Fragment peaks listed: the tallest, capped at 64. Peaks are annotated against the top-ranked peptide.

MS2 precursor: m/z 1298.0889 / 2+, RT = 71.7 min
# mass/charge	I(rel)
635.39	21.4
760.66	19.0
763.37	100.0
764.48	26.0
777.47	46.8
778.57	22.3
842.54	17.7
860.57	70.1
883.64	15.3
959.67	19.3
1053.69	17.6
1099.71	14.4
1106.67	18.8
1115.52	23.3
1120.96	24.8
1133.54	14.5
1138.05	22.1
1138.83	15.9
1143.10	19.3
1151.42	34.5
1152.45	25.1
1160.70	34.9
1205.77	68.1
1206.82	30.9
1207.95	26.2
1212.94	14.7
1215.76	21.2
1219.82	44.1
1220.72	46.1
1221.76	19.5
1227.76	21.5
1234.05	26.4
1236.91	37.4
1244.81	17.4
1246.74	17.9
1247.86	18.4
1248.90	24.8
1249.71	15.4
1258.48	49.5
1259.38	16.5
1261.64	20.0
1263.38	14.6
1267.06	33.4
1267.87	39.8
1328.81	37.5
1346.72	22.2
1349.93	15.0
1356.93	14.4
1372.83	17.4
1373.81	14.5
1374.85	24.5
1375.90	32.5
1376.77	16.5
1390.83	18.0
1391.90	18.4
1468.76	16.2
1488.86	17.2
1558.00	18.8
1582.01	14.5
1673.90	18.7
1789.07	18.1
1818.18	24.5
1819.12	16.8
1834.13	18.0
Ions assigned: 763.37 = y6 or b6, 860.57 = y7, 1205.77 = b10, 1160.70 = b19++, 1206.82 = b10 isotope, 635.39 = y5, 959.67 = y8, 1391.90 = y11 isotope, 1390.83 = y11, 842.54 = y7-H2O
Interpretation: RPC(cam)FSDLTLDETYVPKPFDEK and a calcium ion in place of two protons (+37.947 Da), position not fixed by the fragments
ID confidence: 25%
Also possible: other, 75%

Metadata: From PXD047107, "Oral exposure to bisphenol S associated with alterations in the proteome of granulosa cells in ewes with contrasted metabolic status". Sample organism: Ovis aries. Conditions of this sample: strain: Ile-de-France; material: granulosa cells from preovulatory follicles; fraction: gel band 2. Digested with trypsin. Note that the instrument was LTQ Orbitrap Velos. Fragment masses are of low resolution, good to about 0.5 m/z.